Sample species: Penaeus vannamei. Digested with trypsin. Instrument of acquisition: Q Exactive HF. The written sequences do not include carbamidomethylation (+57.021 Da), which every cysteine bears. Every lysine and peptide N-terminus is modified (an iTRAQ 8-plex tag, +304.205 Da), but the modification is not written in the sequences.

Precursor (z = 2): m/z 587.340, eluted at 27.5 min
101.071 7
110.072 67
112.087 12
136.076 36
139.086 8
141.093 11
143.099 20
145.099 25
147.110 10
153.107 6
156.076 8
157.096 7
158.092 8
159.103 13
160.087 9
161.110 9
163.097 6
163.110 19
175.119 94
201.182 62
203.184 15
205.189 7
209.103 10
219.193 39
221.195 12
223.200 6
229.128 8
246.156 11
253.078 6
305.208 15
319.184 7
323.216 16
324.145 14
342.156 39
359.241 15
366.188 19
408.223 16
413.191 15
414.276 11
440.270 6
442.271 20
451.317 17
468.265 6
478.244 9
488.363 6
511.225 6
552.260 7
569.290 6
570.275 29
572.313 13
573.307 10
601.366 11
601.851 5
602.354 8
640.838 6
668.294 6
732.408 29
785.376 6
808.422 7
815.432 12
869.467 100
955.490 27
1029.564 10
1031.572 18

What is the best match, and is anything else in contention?
HMIEIAR
Certainty: very high

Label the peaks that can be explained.
Imm-H 110.07; Imm-R-NH3 112.09; y1-NH3 158.09; y1 175.12; y2-NH3 229.13; y2 246.16; y3 359.24; b4(2+) 408.22; a1 414.28; b1 442.27; b2 573.31; y5 601.37; y6 732.41; b4 815.43

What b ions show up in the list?
b1, b2 and b4.

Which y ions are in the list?
y1, y2, y3, y5 and y6.